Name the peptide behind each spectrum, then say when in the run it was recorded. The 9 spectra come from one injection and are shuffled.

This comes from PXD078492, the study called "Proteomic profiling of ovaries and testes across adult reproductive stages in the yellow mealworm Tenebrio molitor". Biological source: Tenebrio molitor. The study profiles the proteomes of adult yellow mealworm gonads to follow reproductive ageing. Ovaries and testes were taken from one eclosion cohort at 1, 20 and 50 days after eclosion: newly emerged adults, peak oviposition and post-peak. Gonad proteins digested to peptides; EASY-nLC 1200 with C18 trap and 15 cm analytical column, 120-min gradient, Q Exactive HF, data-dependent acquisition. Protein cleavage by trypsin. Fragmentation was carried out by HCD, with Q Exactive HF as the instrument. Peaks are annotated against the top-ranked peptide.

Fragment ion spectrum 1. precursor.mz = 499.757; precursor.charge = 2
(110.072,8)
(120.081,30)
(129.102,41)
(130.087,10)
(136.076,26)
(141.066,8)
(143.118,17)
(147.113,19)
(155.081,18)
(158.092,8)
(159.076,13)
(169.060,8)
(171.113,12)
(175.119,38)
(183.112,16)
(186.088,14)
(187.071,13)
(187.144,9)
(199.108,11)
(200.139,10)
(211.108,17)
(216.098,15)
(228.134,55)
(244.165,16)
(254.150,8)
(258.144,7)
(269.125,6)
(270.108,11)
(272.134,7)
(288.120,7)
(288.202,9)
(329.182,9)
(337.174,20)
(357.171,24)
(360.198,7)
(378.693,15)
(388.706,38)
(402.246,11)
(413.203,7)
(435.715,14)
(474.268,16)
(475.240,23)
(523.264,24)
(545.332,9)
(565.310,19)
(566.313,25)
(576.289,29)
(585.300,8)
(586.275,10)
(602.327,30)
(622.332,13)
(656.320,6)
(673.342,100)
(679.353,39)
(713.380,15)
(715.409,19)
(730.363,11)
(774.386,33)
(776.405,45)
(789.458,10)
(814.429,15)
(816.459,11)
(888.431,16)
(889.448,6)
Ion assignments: 175.12 is y1, 402.25 is y3, 565.31 is y4, 186.09 is b2, 272.13 is y2-17, 169.06 is b2-17, 269.13 is b3-18, 270.11 is b3-17, 158.09 is a2, 120.08 is immonium F, 136.08 is immonium Y
Top candidate: ANTFYLNR
Assignment confidence: strong
Next best: none
RT (min): 43.7

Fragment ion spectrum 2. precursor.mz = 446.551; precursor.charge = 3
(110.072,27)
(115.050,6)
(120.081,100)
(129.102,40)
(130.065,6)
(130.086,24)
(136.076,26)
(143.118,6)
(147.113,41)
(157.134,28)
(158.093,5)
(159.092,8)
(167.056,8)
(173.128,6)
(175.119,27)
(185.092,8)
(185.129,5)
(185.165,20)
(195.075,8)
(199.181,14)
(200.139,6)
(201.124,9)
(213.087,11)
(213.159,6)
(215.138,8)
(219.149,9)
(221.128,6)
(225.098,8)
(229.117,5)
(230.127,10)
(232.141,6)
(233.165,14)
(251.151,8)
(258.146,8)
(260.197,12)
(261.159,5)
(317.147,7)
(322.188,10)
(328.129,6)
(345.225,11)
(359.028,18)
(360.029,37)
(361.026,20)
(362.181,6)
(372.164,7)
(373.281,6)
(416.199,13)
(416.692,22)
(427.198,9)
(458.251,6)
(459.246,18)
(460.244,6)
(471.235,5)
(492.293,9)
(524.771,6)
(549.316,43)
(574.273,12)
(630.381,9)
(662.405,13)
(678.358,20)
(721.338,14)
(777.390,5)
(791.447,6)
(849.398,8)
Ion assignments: 175.12 is y1, 322.19 is y2, 459.25 is y3, 230.13 is y3^2, 574.27 is y4, 721.34 is y5, 849.40 is y6, 158.09 is y1-17, 416.20 is y6-18^2, 416.69 is y6-17^2, 225.10 is b2-18, 372.16 is b3-18, 471.24 is b4-18, 362.18 is a3, 110.07 is immonium H, 120.08 is immonium F
Top candidate: QNFVQFDHFR
Assignment confidence: very strong
Next best: none
RT (min): 70.1

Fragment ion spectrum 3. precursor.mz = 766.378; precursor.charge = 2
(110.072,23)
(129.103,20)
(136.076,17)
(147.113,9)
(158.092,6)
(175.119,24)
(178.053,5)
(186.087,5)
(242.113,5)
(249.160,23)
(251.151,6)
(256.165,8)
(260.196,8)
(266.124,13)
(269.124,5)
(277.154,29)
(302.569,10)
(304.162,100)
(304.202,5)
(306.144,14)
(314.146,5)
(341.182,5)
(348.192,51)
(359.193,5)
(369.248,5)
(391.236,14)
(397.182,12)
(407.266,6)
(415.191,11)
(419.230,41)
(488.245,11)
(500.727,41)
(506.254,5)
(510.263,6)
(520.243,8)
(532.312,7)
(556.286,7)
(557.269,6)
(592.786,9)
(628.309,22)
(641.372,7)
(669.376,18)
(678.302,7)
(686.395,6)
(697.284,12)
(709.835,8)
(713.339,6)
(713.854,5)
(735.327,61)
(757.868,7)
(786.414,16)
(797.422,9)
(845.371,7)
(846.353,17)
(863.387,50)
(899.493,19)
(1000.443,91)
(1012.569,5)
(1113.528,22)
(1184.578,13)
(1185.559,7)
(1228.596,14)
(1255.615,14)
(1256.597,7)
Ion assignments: 175.12 is y1, 304.16 is y2, 520.24 is y4, 678.30 is y6, 735.33 is y7, 863.39 is y8, 1000.44 is y9, 500.73 is y9^2, 1113.53 is y10, 557.27 is y10^2, 1184.58 is y11, 592.79 is y11^2, 1255.62 is y12, 628.31 is y12^2, 709.84 is y13^2, 277.15 is b2, 348.19 is b3, 419.23 is b4, 532.31 is b5, 669.38 is b6, 797.42 is b7, 1228.60 is b12, 158.09 is y1-17, 845.37 is y8-18, 846.35 is y8-17, 249.16 is a2, 391.24 is a4, 757.87 is p-17^2, 186.09 is internal QG, 251.15 is internal IH, 256.17 is internal AAI, 266.12 is internal HQ, 306.14 is internal YAA, 110.07 is immonium H, 136.08 is immonium Y
Top candidate: IYAAIHQGSATDER
Assignment confidence: very strong
Next best: none
RT (min): 28.7

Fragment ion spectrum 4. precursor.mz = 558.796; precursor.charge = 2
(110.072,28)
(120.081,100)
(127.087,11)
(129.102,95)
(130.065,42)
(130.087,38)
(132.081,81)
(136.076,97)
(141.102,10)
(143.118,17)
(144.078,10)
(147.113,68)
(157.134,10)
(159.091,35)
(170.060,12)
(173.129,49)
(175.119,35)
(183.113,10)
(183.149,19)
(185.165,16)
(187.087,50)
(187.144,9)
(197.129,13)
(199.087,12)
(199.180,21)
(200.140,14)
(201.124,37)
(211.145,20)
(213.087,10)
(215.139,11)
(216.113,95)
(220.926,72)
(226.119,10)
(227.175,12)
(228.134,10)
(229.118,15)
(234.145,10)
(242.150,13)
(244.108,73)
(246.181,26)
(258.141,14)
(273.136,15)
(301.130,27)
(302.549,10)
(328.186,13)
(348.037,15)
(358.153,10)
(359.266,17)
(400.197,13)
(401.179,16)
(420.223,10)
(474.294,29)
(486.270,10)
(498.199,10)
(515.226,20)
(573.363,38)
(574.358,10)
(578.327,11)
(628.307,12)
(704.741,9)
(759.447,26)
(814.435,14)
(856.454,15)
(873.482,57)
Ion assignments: 147.11 is y1, 246.18 is y2, 359.27 is y3, 474.29 is y4, 573.36 is y5, 759.45 is y6, 873.48 is y7, 244.11 is b2, 358.15 is b3, 129.10 is y1-18, 130.09 is y1-17, 856.45 is y7-17, 216.11 is a2, 328.19 is internal VDI, 400.20 is internal NWV, 401.18 is internal WVD, 515.23 is internal NWVD, 159.09 is immonium W
Top candidate: GWNWVDIVK
Assignment confidence: very strong
Next best: none
RT (min): 105.5

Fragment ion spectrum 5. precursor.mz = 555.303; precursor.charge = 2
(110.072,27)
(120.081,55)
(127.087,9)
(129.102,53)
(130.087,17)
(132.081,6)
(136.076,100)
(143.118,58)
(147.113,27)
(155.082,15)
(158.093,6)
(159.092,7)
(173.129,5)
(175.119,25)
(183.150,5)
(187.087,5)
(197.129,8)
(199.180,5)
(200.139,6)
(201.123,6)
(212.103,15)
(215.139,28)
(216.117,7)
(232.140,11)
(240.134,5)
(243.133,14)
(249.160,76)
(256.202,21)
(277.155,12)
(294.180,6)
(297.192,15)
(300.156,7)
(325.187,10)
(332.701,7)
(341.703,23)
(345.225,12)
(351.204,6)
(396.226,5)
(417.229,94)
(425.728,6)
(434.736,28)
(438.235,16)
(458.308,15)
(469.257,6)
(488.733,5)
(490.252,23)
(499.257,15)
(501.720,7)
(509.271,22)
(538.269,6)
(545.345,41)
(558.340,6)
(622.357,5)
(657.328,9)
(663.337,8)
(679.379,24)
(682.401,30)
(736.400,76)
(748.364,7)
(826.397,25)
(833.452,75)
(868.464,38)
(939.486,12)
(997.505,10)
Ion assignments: 147.11 is y1, 294.18 is y2, 351.20 is y3, 438.24 is y4, 509.27 is y5, 622.36 is y6, 679.38 is y7, 736.40 is y8, 833.45 is y9, 417.23 is y9^2, 277.16 is b2, 129.10 is y1-18, 130.09 is y1-17, 249.16 is a2, 127.09 is internal PG-28, 155.08 is internal PG, 212.10 is internal PGG, 325.19 is internal LPGG, 396.23 is internal PGGIA, 120.08 is immonium F, 136.08 is immonium Y
Top candidate: YLPGGIASGFK
Assignment confidence: very strong
Next best: none
RT (min): 73.8

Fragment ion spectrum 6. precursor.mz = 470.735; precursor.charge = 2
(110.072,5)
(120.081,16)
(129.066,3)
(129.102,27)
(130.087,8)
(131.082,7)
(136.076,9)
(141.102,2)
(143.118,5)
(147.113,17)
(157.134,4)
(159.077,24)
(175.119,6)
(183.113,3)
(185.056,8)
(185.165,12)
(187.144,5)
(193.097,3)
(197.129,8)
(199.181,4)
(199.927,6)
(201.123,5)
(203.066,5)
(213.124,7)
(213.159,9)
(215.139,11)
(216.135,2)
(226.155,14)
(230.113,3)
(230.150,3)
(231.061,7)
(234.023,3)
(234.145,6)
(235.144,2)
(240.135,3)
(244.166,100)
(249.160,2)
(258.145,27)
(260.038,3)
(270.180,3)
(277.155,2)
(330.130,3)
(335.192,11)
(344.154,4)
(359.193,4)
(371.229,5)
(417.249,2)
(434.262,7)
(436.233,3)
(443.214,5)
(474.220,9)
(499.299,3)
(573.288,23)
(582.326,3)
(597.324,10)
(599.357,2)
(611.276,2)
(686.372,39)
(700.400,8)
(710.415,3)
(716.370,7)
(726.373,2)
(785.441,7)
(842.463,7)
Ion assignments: 147.11 is y1, 234.15 is y2, 335.19 is y3, 434.26 is y4, 597.32 is y5, 710.42 is y6, 231.06 is b2, 129.10 is y1-18, 130.09 is y1-17, 216.14 is y2-18, 203.07 is a2, 136.08 is immonium Y
Top candidate: DDLYVTSK
Assignment confidence: very strong
Next best: none
RT (min): 30.1

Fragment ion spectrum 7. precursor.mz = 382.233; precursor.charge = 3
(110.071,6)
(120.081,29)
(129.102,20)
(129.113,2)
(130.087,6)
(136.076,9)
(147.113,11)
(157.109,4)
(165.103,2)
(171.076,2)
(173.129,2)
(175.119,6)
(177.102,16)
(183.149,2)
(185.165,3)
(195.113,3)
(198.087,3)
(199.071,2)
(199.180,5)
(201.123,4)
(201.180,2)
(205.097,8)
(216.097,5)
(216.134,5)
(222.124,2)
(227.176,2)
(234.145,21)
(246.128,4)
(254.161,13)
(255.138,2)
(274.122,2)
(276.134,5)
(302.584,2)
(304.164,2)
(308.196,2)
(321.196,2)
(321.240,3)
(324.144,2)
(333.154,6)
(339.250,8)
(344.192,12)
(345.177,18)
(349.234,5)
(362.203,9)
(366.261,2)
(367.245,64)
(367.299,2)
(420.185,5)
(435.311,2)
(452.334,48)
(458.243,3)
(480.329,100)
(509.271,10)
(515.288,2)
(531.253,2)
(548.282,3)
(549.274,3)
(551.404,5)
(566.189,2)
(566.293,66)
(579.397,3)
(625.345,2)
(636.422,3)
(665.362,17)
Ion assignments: 147.11 is y1, 234.15 is y2, 362.20 is y3, 509.27 is y4, 255.14 is y4^2, 566.29 is y5, 665.36 is y6, 254.16 is b2, 367.25 is b3, 480.33 is b4, 579.40 is b5, 636.42 is b6, 129.10 is y1-18, 130.09 is y1-17, 216.13 is y2-18, 344.19 is y3-18, 345.18 is y3-17, 548.28 is y5-18, 349.23 is b3-18, 175.12 is b3-18^2, 129.11 is a1, 339.25 is a3, 452.33 is a4, 551.40 is a5, 177.10 is internal GF-28, 198.09 is internal QS-18, 199.18 is internal LL-28, 205.10 is internal GF, 216.10 is internal QS, 227.18 is internal LL, 276.13 is internal FQ, 304.16 is internal VGF, 333.15 is internal GFQ, 420.19 is internal GFQS, 120.08 is immonium F
Top candidate: RPLLVGFQSK
Assignment confidence: very strong
Next best: none
RT (min): 48.6

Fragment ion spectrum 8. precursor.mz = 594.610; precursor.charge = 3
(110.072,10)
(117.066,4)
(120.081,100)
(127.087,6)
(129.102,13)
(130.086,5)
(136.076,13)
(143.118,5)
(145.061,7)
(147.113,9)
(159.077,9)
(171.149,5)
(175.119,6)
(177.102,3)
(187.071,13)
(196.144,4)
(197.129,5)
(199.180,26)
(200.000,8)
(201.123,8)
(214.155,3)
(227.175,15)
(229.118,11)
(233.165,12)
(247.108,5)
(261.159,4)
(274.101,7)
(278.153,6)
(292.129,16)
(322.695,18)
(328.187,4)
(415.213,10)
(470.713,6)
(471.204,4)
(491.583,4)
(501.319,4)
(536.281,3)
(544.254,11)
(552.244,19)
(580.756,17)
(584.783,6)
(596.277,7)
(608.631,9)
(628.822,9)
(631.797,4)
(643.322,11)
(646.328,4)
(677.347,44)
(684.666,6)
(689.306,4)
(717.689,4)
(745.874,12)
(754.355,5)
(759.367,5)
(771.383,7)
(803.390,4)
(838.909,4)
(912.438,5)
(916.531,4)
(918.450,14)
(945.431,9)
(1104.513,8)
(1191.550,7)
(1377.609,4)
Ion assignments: 147.11 is y1, 278.15 is y2, 415.21 is y3, 544.25 is y4, 643.32 is y5, 771.38 is y6, 918.45 is y7, 1104.51 is y9, 1191.55 is y10, 596.28 is y10^2, 631.80 is y11^2, 1377.61 is y12, 689.31 is y12^2, 145.06 is b2, 292.13 is b3, 129.10 is y1-18, 130.09 is y1-17, 754.36 is y6-17, 117.07 is a2, 274.10 is internal DAS, 110.07 is immonium H, 120.08 is immonium F
Top candidate: SGFIDASGEFQVEHMK
Assignment confidence: very strong
Next best: none
RT (min): 82.2

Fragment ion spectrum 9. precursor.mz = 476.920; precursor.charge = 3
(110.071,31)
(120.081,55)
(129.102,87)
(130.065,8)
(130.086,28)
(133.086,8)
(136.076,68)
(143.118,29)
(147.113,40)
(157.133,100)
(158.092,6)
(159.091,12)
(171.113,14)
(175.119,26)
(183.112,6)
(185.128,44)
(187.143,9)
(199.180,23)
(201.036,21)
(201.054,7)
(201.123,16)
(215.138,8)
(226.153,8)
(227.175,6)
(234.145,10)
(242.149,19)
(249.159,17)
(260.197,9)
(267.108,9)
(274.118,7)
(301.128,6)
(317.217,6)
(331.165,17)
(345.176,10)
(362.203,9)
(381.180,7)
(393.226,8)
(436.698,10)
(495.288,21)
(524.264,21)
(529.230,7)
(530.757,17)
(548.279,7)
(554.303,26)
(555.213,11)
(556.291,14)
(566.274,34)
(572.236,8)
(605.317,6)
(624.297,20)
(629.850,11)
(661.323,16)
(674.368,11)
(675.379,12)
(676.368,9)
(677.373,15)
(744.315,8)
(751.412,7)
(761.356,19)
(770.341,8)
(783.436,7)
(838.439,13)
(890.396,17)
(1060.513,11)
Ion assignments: 147.11 is y1, 234.15 is y2, 362.20 is y3, 624.30 is y5, 761.36 is y6, 381.18 is y6^2, 890.40 is y7, 1060.51 is y9, 530.76 is y9^2, 566.27 is y10^2, 185.13 is b2, 129.10 is y1-18, 130.09 is y1-17, 345.18 is y3-17, 436.70 is y7-18^2, 157.13 is a2, 242.15 is internal IAG, 110.07 is immonium H, 120.08 is immonium F
Top candidate: ALIAGIEHFDQSK
Assignment confidence: very strong
Next best: none
RT (min): 68.0